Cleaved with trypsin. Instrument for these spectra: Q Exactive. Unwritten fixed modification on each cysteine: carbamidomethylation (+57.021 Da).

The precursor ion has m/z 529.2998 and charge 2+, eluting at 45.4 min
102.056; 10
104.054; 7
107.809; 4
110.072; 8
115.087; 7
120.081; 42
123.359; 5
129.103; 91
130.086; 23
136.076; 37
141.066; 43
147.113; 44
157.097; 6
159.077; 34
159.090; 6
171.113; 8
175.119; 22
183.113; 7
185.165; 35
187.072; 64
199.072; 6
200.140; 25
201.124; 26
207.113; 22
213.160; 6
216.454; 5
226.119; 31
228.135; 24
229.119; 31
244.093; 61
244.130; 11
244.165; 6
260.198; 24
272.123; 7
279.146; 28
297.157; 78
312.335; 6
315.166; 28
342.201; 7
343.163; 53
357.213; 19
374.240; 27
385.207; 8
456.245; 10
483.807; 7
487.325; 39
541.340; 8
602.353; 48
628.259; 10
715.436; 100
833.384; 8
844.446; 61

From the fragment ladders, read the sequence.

Given a precursor m/z of 529.2998 and a charge of 2+, the neutral mass equals 1056.585 Da.

Starting from water plus a proton (19.018), the y series reads from the C-terminus:
y1 147.113: +128.095 = K
y2 260.198: +113.085 = L/I
y3 374.240: +114.042 = N
y4 487.325: +113.085 = L/I
y5 602.353: +115.028 = D
y6 715.436: +113.083 = L/I
Going from the last y ion to the whole peptide (MH+): 342.16 = a stretch of undetermined residues

From a start of one proton (1.007), the b ions read from the N-terminal end:
b 187.072: +186.065 = a gap that may be W, or A + D, or E + G (this step gives no order)
b 244.093: +57.021 = G
b 343.163: +99.070 = V
b 456.245: +113.082 = L/I

The steps fix (186.065 Da)GVLDLNLK, where a mass stands for residues that they leave open. L is written for L/I.

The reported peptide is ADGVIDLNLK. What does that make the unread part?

186.065 Da is AD, whose residues add up to 186.064.
Calculated mass 1056.582 Da; observed 1056.585 Da.

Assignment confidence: 0.99
Peak labels:
* 129.103 = y1-H2O
* 130.086 = y1-NH3
* 147.113 = y1
* 157.097 = GV internal
* 159.077 = a2
* 185.165 = VI-CO internal
* 187.072 = b2
* 200.140 = LN-CO internal
* 201.124 = ID-CO internal
* 213.160 = VI internal
* 228.135 = LN internal
* 229.119 = ID internal
* 244.093 = b3
* 260.198 = y2
* 272.123 = DGV internal
* 315.166 = a4
* 342.201 = IDL internal
* 343.163 = b4
* 357.213 = y3-NH3
* 374.240 = y3
* 385.207 = DGVI internal
* 456.245 = b5
* 487.325 = y4
* 602.353 = y5
* 715.436 = y6